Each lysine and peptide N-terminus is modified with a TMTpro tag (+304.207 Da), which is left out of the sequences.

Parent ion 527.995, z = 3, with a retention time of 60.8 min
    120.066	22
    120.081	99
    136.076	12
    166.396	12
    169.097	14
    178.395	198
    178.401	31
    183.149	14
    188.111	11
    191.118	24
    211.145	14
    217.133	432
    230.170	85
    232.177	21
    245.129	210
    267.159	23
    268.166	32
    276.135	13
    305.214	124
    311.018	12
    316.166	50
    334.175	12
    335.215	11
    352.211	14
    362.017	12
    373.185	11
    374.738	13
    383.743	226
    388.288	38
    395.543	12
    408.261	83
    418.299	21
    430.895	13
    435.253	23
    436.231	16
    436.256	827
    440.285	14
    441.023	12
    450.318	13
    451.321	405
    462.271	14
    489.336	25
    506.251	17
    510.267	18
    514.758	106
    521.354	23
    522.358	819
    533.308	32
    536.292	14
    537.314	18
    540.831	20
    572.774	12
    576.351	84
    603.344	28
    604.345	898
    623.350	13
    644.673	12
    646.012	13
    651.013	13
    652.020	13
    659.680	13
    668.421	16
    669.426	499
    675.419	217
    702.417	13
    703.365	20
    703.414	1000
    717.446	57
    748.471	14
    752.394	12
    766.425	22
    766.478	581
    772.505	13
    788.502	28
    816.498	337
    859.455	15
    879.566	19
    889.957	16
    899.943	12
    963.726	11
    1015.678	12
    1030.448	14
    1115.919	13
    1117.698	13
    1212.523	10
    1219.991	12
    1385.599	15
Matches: {"MPAVLPFAK": "near certain"}
Modifications: only the fixed ones | Elemental formula: C63[13C]14H126N12[15N]4O16S | Calculated monoisotopic mass: 1580.9610 Da | Intensity explained: 84% | Backbone bonds with an ion: 8 of 8 | Protein's organism: Saccharomyces cerevisiae | Order not fixed by the main ion series: none
Peak identities: [(120.081, "imm(F)"), (169.097, "internal-PA"), (183.149, "internal-LP-CO"), (211.145, "internal-LP"), (217.133, "internal-PF-CO"), (245.129, "internal-PF"), (268.166, "internal-PAV"), (305.214, "tag ion"), (316.166, "internal-PFA"), (335.215, "y3++"), (383.743, "y4++"), (408.261, "a1"), (436.256, "b1"), (440.285, "y5++"), (451.321, "y1"), (522.358, "y2"), (533.308, "b2"), (576.351, "a3"), (604.345, "b3"), (669.426, "y3"), (675.419, "a4"), (703.414, "b4"), (748.471, "y4-H2O"), (766.478, "y4"), (788.502, "a5"), (816.498, "b5"), (879.566, "y5")]

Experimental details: The sample was prepared from Saccharomyces cerevisiae. Sample conditions: strain: W303; material: cells; genotype: wild type; medium: YEPD (yeast extract, peptone, glucose); method: TMT isobaric labelling. Proteolysis was carried out with trypsin. Fragmentation used: HCD.